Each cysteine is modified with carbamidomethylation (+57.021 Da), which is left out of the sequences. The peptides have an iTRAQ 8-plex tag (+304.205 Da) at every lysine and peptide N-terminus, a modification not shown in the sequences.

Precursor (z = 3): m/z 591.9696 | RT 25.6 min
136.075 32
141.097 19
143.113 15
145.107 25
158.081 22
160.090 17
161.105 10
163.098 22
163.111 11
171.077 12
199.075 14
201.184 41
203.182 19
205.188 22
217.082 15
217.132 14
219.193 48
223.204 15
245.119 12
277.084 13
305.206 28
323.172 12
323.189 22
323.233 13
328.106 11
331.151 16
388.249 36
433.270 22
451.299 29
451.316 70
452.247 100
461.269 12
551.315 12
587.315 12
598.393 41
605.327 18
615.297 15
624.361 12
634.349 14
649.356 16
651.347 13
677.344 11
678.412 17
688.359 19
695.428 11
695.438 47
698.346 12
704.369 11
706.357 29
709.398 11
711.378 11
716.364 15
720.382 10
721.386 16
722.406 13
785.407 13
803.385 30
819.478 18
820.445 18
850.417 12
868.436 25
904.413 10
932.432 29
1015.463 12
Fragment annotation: y(1)+ (451.316) | y(2)+ (598.393) | y(3)+ (695.438) | b(1)+ (452.247) | b(3)+ (716.364) | b(4)+ (803.385) | b(5)+ (932.432) | y(3)-NH3+ (678.412) | b(2)-CH4SO+ (551.315) | b(3)-H2O+ (698.346) | b(5)-CH4SO+ (868.436) | b(6)-CH4SO+ (1015.463) | a(2)+ (587.315) | a(3)+ (688.359) | immonium Y (136.075)
Likeliest peptide: M[Oxidation]YTSEM[Oxidation]PFK
Confidence: 99%
Formula: C65[13C]14H124N16[15N]2O23S2
Matched intensity: 36%
Cleavages seen: 7 of 8
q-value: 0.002
Protein match: Serpin domain-containing protein (SERPINB9, A0ABI7XTT4)
Position in protein: 250-258
Observed mass: 1772.887 Da

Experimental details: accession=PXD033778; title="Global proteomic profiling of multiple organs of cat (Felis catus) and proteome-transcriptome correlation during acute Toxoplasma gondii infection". The sample comes from Felis catus. Experimental condition: time: 7 days post-infection. Proteins were digested with trypsin. Which instrument? TripleTOF 5600.